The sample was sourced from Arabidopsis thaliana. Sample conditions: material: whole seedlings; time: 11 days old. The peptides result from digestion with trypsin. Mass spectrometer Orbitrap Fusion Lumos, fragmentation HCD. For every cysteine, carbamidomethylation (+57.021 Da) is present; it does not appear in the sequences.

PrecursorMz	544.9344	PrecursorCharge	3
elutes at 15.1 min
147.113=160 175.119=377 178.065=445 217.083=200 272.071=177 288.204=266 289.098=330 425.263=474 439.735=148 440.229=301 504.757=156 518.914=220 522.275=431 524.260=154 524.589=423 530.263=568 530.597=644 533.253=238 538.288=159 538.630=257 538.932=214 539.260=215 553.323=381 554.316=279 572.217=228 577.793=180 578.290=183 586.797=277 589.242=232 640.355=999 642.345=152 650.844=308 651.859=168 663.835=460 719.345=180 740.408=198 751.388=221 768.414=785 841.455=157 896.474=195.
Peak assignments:
147.113 → y1 +K
538.932 → parent-H2O^3
539.260 → parent-NH3^3
Match: GEADKIYTVEHNEK
Probability correct: 55%
Precursor neutral mass: 1631.781 Da